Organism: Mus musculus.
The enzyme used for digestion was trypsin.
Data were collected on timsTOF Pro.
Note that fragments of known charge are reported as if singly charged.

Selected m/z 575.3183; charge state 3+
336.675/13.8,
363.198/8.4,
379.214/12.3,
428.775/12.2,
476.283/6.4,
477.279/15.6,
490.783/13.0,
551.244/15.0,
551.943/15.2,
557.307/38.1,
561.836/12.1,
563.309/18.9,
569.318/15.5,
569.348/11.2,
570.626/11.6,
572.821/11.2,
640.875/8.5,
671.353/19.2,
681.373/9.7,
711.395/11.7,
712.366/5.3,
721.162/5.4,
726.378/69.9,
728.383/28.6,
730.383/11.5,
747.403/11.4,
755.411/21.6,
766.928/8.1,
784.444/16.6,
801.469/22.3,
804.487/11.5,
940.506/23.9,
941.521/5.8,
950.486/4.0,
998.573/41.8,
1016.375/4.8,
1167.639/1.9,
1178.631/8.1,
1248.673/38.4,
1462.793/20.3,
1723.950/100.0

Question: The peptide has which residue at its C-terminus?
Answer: R, arginine.

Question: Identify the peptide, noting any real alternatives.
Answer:
- KSPMINLK(+86.04)YSLTSR | 0.90

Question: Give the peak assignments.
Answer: y3 363.198; y4 476.283; y5 563.309; y6 726.378; y7 940.506; y9 1167.639; y10++ 640.875; b5 557.307; b6 671.353; b7 784.444; b8 998.573; b10 1248.673; b11++ 681.373; b12 1462.793; b8-H2O++ 490.783; p-H2O+++ 569.318; p 1723.950

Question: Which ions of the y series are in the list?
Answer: y3, y4, y5, y6, y7, y9 and y10.

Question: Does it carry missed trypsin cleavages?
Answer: 1, on the C-terminal side of K1.

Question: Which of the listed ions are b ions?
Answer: b5, b6, b7, b8, b10, b11 and b12.